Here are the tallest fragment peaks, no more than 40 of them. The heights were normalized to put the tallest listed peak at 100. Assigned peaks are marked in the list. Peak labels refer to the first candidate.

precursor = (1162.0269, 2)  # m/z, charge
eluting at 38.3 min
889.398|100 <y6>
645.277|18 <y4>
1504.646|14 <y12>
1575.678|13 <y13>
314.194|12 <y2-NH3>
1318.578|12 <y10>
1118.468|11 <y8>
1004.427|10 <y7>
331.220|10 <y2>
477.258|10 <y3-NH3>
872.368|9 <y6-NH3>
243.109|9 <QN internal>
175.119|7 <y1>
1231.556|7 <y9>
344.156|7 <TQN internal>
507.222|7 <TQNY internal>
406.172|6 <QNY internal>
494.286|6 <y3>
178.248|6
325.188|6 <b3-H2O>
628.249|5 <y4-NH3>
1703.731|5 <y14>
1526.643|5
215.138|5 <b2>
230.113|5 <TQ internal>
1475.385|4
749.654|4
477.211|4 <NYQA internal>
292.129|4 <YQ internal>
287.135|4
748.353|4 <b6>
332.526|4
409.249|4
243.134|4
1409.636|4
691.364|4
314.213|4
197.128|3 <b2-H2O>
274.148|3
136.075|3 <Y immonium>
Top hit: ITQNYQAGESLNDPFC[+47.9847]YRR
Conf.: very likely
Modified residues: trioxidation on C16
Measured neutral mass: 2322.039 Da

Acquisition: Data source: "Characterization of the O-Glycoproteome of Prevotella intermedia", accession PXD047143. The sample derives from Prevotella intermedia ATCC 25611 = DSM 20706. The sample: strain: ATCC 25611. Peptides were generated by digestion with trypsin. Mass spectrometer: Orbitrap Fusion Lumos.